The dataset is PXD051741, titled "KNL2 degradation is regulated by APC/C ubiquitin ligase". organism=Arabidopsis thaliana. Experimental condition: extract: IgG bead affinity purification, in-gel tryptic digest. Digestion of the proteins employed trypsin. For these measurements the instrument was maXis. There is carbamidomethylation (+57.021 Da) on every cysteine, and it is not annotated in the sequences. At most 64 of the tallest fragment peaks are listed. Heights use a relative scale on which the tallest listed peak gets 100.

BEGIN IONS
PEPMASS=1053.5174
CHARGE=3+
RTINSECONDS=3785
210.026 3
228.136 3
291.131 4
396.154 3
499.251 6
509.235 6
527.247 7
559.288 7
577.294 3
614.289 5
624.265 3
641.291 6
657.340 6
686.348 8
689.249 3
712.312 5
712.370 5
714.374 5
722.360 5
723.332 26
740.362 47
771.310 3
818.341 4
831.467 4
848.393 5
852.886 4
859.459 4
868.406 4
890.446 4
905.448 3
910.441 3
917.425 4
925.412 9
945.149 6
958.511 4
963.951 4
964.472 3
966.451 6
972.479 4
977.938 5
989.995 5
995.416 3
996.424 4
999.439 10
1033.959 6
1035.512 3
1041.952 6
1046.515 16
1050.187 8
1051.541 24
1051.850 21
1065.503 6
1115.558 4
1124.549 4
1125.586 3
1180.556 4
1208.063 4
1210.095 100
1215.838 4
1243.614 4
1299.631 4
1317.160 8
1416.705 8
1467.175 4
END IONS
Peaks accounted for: 989.995 (y17++), 1210.095 (y21++), 1416.705 (y25++), 527.247 (b4+), 641.291 (b5+ +N), 740.362 (b6+ +V), 1180.556 (b10+), 1299.631 (b22++), 396.154 (b3-H2O+), 509.235 (b4-H2O+), 624.265 (b5-NH3+), 722.360 (b6-H2O+), 723.332 (b6-NH3+), 499.251 (a4+), 712.370 (a6+), 228.136 (internal LN)
Putative peptide: YYSLNVPLDDGIDDESYHLLFKPIM[+15.9949]GK [possible]
Precursor neutral mass: 3157.530 Da